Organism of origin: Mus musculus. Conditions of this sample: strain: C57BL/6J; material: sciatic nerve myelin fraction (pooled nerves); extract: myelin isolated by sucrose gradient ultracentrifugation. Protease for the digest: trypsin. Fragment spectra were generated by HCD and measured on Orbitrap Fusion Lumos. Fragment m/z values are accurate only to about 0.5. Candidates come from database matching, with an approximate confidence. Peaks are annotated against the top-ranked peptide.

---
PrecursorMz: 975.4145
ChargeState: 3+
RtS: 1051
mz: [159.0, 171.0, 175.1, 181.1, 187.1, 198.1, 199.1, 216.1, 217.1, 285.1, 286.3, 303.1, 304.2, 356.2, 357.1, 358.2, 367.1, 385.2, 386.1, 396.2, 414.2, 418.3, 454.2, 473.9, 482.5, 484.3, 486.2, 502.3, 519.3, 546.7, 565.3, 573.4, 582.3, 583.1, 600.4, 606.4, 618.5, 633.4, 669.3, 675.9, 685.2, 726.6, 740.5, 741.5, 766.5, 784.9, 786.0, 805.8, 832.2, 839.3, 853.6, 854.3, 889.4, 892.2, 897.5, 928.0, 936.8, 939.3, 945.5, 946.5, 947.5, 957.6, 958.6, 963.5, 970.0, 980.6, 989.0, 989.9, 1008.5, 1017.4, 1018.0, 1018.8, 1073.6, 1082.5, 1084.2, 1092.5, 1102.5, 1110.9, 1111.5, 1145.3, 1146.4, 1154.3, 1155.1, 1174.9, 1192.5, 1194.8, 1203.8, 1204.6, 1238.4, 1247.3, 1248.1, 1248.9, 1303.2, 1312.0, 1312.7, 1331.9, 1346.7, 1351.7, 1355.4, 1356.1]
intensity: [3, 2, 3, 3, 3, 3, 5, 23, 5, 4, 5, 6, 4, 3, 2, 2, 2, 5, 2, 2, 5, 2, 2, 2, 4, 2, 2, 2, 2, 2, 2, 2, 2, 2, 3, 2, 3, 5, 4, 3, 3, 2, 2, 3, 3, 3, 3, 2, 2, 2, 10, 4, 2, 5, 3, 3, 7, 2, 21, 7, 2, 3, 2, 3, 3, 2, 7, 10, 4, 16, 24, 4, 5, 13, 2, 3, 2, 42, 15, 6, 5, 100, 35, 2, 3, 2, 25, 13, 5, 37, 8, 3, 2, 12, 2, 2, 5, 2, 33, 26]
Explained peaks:
ion	m/z
y1	175.1
b2-H2O	198.1
b2	216.1
b3-H2O	285.1
b3	303.1
b4-H2O	414.2
y3	418.3
b5	519.3
y6	633.4
y16++	853.6
y18++ or y10-H2O	945.5
y10	963.5
y19++	989.0
y20++ or b11-H2O	1017.4
y11	1092.5
y22++	1110.9
y23++	1154.3
y24++	1203.8
y25++	1247.3
y26++	1312.0
y27++	1355.4
Interpretation: SQSESVSGEGSPSPEEEEEGSGEGASSRR
Certainty: 99%
Modified residues: none; Formula: C112H178N36O56; Calculated monoisotopic mass: 2923.2187 Da; Precursor mass error: +1.0 ppm; Bond coverage: 13 of 28; Source protein: Periaxin (Prx, O55103); Organism: Mus musculus; Peptide ends: one end was not made by the enzyme; Order not shown by the fragments: S1-Q2, G8-G10, S11-S13, P14-E18, G20-E23, G24-S26, S27-R28